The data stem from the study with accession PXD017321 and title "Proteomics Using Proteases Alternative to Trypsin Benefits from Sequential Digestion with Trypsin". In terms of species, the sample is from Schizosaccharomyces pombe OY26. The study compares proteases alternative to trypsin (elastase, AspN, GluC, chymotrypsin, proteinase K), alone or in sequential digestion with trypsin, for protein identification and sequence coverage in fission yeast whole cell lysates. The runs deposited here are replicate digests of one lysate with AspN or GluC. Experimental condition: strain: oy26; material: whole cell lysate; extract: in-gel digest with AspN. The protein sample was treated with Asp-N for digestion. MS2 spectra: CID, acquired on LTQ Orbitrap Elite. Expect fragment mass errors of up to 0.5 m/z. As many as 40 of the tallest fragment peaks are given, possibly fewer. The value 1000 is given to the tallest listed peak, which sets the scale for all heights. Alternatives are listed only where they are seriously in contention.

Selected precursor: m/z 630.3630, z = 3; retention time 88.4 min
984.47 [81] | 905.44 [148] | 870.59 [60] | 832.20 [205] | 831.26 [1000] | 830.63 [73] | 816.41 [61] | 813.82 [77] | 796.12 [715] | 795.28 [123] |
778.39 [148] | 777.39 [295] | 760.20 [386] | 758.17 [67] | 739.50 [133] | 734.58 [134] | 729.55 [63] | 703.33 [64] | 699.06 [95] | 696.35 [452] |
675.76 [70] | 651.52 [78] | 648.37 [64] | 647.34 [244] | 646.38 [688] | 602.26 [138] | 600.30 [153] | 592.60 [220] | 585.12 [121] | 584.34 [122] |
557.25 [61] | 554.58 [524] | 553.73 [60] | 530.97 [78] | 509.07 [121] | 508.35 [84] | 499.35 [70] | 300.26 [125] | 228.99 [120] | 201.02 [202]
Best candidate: DLAAKFPLQKMPVFVGK
Probability: 0.90
Modified residues: none | Intensity explained: 58% | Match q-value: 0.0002 | Protein match: Elongation factor 1-gamma (tef3, P40921) | Taxon: Schizosaccharomyces pombe
Fragment annotation:
984.47 [81] "b9" | 905.44 [148] "y8" | 870.59 [60] "unassigned" | 832.20 [205] "unassigned" | 831.26 [1000] "y15 2+" | 830.63 [73] "unassigned" | 816.41 [61] "unassigned" | 813.82 [77] "unassigned" | 796.12 [715] "unassigned" | 795.28 [123] "y14 2+" |
778.39 [148] "y7 13C" | 777.39 [295] "y7" | 760.20 [386] "y13 2+" | 758.17 [67] "unassigned" | 739.50 [133] "unassigned" | 734.58 [134] "unassigned" | 729.55 [63] "unassigned" | 703.33 [64] "unassigned" | 699.06 [95] "unassigned" | 696.35 [452] "y12 2+" |
675.76 [70] "unassigned" | 651.52 [78] "unassigned" | 648.37 [64] "unassigned" | 647.34 [244] "unassigned" | 646.38 [688] "y6 or b6" | 602.26 [138] "unassigned" | 600.30 [153] "unassigned" | 592.60 [220] "unassigned" | 585.12 [121] "unassigned" | 584.34 [122] "unassigned" |
557.25 [61] "unassigned" | 554.58 [524] "y15 3+" | 553.73 [60] "unassigned" | 530.97 [78] "y14 3+" | 509.07 [121] "unassigned" | 508.35 [84] "unassigned" | 499.35 [70] "b5" | 300.26 [125] "b3" | 228.99 [120] "b2" | 201.02 [202] "a2"